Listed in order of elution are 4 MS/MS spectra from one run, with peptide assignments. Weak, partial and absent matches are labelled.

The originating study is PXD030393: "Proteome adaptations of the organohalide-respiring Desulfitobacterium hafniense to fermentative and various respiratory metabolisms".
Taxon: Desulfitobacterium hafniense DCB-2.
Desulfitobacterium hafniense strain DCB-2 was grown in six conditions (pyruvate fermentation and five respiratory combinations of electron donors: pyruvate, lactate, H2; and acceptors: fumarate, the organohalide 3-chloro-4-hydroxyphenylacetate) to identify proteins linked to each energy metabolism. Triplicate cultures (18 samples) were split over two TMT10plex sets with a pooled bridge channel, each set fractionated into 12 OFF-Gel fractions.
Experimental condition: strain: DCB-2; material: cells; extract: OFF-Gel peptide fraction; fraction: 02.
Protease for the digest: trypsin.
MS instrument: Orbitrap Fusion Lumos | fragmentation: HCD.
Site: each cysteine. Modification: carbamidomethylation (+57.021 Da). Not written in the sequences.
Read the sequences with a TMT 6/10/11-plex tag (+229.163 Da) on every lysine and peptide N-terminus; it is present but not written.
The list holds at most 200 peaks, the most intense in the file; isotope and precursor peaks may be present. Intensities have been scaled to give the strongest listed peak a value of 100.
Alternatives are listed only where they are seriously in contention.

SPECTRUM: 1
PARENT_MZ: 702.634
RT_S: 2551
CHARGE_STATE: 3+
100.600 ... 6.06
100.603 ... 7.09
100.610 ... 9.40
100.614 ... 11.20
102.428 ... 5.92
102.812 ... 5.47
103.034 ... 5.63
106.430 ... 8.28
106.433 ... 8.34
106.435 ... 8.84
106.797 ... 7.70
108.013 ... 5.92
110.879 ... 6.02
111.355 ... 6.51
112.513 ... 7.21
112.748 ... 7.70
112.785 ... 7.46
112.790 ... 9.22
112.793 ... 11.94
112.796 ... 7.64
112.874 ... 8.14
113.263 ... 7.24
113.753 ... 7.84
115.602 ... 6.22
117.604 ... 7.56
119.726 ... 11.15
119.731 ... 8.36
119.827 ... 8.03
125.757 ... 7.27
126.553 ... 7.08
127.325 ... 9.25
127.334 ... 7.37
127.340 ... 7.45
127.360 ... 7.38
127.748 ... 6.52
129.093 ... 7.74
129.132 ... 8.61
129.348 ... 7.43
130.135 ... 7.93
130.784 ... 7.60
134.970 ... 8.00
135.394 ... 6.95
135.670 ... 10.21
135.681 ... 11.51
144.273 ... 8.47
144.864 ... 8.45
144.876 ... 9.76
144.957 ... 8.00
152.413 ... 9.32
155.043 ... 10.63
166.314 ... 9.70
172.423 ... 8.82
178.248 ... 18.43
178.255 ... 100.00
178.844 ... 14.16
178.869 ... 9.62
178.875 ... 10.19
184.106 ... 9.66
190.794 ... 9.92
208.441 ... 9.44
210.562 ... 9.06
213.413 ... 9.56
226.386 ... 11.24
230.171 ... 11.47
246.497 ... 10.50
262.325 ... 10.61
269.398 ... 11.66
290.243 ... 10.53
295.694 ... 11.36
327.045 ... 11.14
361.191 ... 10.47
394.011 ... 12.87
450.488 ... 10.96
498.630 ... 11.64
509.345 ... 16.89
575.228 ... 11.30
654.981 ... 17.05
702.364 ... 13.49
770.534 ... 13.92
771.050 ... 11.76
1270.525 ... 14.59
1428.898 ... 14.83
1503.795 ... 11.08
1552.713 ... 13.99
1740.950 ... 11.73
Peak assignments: no ion series assigned
Possible identities: unassigned

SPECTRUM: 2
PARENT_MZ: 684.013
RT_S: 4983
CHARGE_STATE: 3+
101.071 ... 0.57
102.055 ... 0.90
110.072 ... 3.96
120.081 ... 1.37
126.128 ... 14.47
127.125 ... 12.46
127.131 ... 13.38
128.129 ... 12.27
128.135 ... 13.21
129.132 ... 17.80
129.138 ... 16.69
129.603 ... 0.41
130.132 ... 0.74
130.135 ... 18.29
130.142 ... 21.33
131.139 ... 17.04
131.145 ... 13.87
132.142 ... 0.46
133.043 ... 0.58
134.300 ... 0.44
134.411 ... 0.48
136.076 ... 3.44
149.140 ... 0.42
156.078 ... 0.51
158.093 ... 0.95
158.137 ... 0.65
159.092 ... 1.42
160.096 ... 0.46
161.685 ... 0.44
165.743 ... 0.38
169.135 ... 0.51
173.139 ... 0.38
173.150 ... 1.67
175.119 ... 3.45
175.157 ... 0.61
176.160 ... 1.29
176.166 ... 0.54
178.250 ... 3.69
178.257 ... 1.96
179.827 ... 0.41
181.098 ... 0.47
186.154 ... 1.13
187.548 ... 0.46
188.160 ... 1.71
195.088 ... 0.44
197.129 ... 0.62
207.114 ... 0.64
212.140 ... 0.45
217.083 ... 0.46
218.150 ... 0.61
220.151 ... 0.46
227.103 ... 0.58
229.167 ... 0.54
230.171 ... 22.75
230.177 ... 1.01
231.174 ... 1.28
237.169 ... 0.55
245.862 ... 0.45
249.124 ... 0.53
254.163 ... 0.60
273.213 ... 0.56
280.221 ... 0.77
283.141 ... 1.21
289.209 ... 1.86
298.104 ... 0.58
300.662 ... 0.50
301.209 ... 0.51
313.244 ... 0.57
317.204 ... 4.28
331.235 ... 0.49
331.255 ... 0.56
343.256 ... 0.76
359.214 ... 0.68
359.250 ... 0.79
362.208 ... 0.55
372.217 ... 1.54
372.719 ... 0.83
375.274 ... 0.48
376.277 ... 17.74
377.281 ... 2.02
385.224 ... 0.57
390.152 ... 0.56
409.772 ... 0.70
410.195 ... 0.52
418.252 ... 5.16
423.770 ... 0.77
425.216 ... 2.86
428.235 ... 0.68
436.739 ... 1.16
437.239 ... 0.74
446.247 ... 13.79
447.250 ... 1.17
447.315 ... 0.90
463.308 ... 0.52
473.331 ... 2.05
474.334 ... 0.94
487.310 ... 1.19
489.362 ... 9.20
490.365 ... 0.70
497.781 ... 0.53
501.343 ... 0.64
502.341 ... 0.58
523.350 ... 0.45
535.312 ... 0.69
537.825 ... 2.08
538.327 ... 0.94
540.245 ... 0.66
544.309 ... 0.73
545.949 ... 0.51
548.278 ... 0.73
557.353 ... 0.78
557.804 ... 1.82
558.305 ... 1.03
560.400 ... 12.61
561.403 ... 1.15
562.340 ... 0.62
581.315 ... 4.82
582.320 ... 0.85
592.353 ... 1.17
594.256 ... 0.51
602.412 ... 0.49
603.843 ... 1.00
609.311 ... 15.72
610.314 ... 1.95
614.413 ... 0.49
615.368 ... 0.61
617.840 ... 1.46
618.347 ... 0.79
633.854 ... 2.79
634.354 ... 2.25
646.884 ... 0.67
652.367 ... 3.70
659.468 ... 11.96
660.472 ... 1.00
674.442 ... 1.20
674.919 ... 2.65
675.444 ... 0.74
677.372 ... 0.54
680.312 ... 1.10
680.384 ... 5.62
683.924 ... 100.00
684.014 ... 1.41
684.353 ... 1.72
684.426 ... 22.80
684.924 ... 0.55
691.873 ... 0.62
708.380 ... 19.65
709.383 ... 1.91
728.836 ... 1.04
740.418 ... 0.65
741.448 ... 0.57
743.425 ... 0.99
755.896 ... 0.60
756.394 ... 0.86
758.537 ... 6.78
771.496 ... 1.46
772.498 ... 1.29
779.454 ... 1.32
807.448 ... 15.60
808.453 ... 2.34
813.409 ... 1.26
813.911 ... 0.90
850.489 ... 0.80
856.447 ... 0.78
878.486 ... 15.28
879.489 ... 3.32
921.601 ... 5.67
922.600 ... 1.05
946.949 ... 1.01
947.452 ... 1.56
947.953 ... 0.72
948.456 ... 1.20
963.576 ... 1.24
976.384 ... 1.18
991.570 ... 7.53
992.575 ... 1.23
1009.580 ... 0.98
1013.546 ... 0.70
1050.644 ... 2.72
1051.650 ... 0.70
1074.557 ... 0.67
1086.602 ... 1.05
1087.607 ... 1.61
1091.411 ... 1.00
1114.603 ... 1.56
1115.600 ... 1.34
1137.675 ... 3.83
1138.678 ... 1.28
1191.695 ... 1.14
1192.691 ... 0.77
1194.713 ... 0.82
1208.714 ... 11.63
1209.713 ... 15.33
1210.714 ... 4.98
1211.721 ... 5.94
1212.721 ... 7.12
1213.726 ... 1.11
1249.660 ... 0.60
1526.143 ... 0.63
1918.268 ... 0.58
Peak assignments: {"230.171": "tag ion", "130.142": "reporter ion", "130.135": "reporter ion", "129.132": "reporter ion", "131.139": "reporter ion", "129.138": "reporter ion", "126.128": "reporter ion", "131.145": "reporter ion", "127.131": "reporter ion", "128.135": "reporter ion", "127.125": "reporter ion", "128.129": "reporter ion", "175.119": "y1", "136.076": "imm Y", "425.216": "y3", "537.825": "b5++", "684.353": "precursor+++ 13C", "617.840": "b6++", "684.014": "precursor+++", "120.081": "imm F", "231.174": "tag ion 13C", "813.409": "b9++", "976.384": "y7", "1091.411": "y8", "158.093": "y1-NH3", "538.327": "b5++ 13C", "102.055": "imm E", "813.911": "b9++ 13C", "756.394": "b8++ 13C", "618.347": "b6++ 13C", "423.770": "b3++", "130.132": "reporter ion", "540.245": "y4", "755.896": "b8++", "133.043": "imm C(cam)", "132.142": "reporter ion 13C"}
Possible identities:
#1 KVCLDCFEDYSR	80%
Probably mixed in: SEYVVAIK (2+), giving y1 376.277, b2 446.247, y2 489.362, y3 560.400, b3 609.311, y4 659.468, b4 708.380, y5 758.537, b5 807.448, b6 878.486, y6 921.601, b7 991.570, y7 1050.644

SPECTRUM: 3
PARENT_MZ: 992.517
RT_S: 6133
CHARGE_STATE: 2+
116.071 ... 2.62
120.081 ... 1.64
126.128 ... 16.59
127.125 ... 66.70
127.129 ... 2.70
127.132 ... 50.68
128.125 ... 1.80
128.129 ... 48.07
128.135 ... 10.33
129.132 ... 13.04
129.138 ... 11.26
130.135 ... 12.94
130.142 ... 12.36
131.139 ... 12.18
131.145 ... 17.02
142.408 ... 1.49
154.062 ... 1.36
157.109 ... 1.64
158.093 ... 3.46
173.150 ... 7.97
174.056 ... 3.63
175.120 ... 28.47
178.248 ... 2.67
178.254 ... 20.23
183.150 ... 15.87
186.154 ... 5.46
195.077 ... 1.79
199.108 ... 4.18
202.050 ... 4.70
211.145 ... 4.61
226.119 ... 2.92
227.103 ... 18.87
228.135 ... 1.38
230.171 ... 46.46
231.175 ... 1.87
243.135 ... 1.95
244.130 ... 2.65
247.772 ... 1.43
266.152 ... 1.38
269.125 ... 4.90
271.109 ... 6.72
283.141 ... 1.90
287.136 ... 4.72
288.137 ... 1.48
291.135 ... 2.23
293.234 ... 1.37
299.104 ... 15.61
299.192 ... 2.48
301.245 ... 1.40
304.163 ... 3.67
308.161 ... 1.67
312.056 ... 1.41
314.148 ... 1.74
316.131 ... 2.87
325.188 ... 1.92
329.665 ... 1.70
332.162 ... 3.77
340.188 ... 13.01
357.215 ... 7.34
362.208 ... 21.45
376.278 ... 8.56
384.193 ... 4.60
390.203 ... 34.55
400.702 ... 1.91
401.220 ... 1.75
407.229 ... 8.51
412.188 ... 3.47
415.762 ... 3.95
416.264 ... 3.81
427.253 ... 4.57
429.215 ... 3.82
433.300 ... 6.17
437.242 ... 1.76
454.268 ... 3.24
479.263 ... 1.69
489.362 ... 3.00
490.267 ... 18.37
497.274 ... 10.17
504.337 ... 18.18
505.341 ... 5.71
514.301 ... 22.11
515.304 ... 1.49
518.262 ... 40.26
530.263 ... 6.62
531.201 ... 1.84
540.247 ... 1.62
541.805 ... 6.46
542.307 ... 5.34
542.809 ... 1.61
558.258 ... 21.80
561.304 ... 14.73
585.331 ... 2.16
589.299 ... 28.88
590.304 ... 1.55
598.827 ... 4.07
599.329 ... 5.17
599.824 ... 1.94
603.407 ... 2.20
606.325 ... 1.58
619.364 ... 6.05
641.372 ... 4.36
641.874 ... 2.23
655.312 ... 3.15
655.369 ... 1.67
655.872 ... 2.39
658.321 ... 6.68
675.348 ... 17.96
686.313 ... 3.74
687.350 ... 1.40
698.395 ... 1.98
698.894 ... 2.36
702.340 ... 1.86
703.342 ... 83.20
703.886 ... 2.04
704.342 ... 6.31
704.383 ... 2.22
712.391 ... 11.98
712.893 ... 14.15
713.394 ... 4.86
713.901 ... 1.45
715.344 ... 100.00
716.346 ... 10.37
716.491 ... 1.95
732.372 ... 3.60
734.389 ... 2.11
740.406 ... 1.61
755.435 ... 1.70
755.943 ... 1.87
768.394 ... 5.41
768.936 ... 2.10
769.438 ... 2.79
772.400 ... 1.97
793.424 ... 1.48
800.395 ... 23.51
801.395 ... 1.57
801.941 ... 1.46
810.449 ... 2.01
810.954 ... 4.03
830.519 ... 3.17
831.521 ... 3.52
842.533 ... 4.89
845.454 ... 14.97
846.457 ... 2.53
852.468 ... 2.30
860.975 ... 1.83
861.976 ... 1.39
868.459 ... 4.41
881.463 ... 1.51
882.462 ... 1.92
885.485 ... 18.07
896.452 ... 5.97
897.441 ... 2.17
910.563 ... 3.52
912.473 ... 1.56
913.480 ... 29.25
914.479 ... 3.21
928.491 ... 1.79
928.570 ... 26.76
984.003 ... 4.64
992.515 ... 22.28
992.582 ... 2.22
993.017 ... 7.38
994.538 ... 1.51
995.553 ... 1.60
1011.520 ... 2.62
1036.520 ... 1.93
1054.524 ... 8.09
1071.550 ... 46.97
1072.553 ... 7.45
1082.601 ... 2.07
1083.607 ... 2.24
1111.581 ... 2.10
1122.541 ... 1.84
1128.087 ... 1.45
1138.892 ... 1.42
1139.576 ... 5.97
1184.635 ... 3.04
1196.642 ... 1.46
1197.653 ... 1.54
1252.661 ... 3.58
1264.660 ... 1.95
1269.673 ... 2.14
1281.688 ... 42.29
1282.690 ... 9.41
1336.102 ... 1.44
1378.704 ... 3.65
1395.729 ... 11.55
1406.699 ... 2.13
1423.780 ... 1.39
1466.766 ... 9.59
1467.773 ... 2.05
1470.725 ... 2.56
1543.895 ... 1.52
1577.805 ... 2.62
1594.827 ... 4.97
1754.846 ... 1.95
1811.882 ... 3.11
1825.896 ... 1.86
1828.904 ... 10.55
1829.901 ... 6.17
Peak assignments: no ion series assigned
Possible identities: unassigned

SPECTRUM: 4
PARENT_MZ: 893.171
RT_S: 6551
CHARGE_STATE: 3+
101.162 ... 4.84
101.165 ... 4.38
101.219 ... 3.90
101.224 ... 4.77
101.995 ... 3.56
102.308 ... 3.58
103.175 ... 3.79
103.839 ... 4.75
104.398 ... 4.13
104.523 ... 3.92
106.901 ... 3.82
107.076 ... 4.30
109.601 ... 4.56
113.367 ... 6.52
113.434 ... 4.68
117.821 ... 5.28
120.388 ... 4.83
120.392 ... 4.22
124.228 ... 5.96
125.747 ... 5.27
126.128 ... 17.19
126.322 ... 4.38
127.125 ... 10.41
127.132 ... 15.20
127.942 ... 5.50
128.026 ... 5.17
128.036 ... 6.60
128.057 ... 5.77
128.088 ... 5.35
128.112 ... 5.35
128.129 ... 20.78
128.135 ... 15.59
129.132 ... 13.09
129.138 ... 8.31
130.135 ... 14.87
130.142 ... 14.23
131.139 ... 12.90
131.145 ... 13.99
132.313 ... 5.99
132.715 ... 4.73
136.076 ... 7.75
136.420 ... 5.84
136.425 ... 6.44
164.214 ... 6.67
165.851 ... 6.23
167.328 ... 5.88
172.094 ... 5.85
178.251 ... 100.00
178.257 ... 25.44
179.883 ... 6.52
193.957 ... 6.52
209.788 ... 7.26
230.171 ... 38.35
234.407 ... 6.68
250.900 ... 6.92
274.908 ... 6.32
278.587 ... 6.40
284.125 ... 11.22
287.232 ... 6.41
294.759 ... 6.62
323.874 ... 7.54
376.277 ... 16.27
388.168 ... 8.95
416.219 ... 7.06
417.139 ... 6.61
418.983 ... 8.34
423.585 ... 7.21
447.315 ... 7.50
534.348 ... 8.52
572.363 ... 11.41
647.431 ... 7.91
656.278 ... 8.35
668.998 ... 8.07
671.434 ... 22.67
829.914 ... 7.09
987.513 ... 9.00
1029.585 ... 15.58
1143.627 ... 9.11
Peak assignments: no ion series assigned
Possible identities: not identified